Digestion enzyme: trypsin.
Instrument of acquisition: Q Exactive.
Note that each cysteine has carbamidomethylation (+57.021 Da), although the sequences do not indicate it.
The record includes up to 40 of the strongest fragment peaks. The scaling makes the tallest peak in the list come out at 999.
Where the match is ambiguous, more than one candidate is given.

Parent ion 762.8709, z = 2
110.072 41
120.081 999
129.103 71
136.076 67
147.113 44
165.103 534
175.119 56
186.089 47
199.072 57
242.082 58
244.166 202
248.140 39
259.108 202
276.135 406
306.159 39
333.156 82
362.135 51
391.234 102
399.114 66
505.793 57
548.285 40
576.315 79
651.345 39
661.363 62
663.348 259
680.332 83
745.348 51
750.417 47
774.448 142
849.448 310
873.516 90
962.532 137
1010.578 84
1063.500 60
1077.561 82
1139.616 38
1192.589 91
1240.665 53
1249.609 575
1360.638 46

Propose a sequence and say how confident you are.
* FQGN(deam)DISVSGQFPK, 0.99

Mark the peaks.
147.113 is y1 +K, 244.166 is y2 +P, 391.234 is y3 +F, 576.315 is y5 +GQ, 663.348 is y6 +S, 849.448 is y8 +SV, 962.532 is y9 +I, 1077.561 is y10 +D, 1192.589 is y11 +N(deam), 1249.609 is y12 +G, 276.135 is b2 +FQ, 333.156 is b3 +G, 129.103 is y1-H2O, 680.332 is y13-H2O 2+, 259.108 is b2-NH3, 248.140 is a2, 186.089 is int. QG, 120.081 is immonium F